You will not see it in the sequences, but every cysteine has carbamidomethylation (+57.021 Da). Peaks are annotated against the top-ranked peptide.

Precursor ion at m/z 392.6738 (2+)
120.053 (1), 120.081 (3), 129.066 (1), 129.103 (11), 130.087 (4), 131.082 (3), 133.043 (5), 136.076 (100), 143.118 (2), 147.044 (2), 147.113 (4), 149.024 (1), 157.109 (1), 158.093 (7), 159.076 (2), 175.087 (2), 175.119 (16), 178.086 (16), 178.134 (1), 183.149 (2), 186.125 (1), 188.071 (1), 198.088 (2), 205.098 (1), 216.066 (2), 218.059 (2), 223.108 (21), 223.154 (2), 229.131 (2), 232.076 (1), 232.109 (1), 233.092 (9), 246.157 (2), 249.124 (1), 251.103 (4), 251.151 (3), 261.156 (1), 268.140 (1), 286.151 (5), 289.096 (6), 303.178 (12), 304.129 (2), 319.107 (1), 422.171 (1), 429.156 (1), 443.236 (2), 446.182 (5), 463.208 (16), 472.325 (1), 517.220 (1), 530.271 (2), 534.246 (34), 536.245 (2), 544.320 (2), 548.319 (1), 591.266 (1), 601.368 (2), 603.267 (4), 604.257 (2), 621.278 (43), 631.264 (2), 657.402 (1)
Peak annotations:
y1 +R 175.119
y2 +A 246.157
y3 +G 303.178
y4 +C 463.208
y4^2 232.109
y5 +A 534.246
y6 +S 621.278
b2 +YS 251.103
y1-H2O 157.109
y1-NH3 158.093
y2-NH3 229.131
y3-NH3 286.151
y4-NH3 446.182
y5-NH3 517.220
y6-H2O 603.267
y6-NH3 604.257
b2-H2O 233.092
b3-H2O 304.129
a2 223.108
int. GA 129.066
int. SA-CO 131.082
int. SA 159.076
int. CG 218.059
int. AC 232.076
int. ACG 289.096
int. SAC 319.107
imm C(cam) 133.043
imm Y 136.076
Candidate sequences:
- YSACGAR, 99%
Modifications: only the fixed ones
Formula: C31H49N11O11S
Theoretical neutral mass: 783.3334 Da
Backbone bonds with an ion: 6 of 6
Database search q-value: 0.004

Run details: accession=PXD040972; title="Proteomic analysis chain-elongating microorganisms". Experimental condition: organism: Clostridium kluyveri-dominated enrichment culture; material: cell pellet; medium: mineral medium. Proteolytic enzyme: trypsin. Acquisition details: instrument Q Exactive, fragmentation HCD.